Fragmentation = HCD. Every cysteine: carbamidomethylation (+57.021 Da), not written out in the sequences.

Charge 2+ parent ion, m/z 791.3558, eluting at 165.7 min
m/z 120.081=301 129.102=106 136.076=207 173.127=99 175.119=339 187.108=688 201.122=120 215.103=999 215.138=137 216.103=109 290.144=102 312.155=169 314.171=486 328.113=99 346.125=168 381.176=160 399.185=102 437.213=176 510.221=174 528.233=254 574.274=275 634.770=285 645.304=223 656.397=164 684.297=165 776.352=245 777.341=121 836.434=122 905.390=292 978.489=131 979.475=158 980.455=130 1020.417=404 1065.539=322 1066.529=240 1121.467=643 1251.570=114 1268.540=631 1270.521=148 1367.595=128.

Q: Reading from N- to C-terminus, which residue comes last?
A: R, arginine.

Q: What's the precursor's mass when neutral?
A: The expression (m/z − 1.00728) × 2 evaluates to 1580.697 Da.

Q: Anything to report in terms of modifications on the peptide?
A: No reportable modification.

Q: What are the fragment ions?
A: y1 175.119; y2 290.144; y3 437.213; y4 574.274; y5 645.304; y6 776.352; y7 905.390; y8 1020.417; y9 1121.467; y10 1268.540; y10(2+) 634.770; y11 1367.595; y11(2+) 684.297; b2 215.103; b3 314.171; a2 187.108; int(TDE-H2O) 328.113; int(TDE) 346.125; imm F 120.081

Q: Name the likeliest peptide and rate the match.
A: DVVFTDEMAHFDR [99%]

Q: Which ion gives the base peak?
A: Peak at m/z 215.103, assigned b2: the first 2 residues (DV), charge 1+.

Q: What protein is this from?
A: Catalase (CAT, P04040), residues 54 to 66.

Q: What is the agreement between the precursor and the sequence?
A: Computed m/z 791.3537, giving +2.6 ppm error.